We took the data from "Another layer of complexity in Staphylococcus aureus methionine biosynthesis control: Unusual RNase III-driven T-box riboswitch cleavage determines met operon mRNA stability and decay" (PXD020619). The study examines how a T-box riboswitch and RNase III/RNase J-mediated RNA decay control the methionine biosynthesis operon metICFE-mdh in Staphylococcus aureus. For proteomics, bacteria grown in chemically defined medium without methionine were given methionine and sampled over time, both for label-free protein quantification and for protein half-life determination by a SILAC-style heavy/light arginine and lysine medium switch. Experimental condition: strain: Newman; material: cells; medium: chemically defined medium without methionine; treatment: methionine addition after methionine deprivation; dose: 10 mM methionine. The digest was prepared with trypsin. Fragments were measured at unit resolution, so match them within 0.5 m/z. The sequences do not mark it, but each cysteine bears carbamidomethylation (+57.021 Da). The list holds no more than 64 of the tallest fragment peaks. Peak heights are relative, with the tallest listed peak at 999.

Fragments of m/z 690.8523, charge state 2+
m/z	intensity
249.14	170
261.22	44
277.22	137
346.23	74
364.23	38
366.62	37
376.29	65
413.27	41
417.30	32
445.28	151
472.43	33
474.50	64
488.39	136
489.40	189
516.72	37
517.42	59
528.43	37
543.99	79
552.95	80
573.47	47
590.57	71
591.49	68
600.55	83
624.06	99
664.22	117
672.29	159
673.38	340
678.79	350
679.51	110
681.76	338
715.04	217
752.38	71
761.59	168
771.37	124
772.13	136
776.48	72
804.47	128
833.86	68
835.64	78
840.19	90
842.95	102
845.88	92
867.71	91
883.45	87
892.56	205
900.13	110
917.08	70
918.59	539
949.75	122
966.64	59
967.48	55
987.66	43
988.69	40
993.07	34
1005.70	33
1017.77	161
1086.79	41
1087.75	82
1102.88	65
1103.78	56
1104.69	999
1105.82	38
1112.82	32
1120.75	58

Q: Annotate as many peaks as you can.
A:
1104.69  y10
918.59  y8
681.76  prec-H2O++
892.56  b8
489.40  y4
249.14  a2
1017.77  y9
445.28  b4-H2O
277.22  b2
804.47  y7
600.55  y11-H2O++
552.95  y10++
346.23  b3-H2O
376.29  y3
1120.75  b10
261.22  y2
987.66  b9-H2O
364.23  b3
1105.82  y10 M+1
1005.70  b9
472.43  y4-NH3

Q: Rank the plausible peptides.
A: YLSVNSDILDNK (prob. 99%)

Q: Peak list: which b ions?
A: b2, b3, b8, b9 and b10.

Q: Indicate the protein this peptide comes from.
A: Uncharacterized protein (NWMN_0369, A0A0H3K690), residues 72 to 83.

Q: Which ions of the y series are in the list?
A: y2, y3, y4, y7, y8, y9 and y10.

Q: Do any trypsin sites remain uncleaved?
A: Zero missed sites.